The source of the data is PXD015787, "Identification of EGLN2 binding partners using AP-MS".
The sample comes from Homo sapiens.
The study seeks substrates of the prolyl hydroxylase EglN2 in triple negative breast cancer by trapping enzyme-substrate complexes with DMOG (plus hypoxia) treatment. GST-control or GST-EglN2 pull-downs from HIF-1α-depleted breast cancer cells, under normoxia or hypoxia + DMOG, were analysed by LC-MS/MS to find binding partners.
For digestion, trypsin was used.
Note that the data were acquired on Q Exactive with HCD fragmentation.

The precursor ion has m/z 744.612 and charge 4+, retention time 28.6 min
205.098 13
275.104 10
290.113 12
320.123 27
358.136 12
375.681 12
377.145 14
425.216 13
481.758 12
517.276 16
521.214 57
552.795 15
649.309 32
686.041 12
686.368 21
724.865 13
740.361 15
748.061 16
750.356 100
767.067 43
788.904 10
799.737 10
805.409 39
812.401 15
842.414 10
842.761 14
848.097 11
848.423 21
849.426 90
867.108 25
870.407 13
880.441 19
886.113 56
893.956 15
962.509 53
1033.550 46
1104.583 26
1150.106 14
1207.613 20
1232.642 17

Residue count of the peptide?
The peptide is 29 residues long.

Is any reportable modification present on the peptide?
Yes, list carbamidomethylation on C27 and deamidation on Q28.

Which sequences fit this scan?
* DGFGGQDGGELRPLQSEGAAALVTKGC(+57.02)Q(+0.98)R: 95%

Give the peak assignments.
internal-GF: 205.098
b3: 320.123
internal-GGQD: 358.136
y6^2: 375.681
b4: 377.145
y7^2: 425.216
y8^2: 481.758
y9^2: 517.276
y4: 521.214
y10^2: 552.795
y5: 649.309
y19^3: 686.041
y14^2: 724.865
precursor-NH3^4: 740.361
y21^3: 748.061
y6: 750.356
y22^3: 767.067
y15^2: 788.904
y23^3: 805.409
y24^3: 848.097
y7: 849.426
y25^3: 867.108
y26^3: 886.113
y17^2: 893.956
y8: 962.509
y9: 1033.550
y10: 1104.583
y22^2: 1150.106
y23^2: 1207.613
y12: 1232.642

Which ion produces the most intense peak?
Ion y6 is the peak at m/z 750.356: the last 6 residues (TKGCQR), charge 1+.

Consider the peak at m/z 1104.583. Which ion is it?
m/z 1104.583 is due to y10, that is, the last 10 residues (AALVTKGCQR), charge 1+.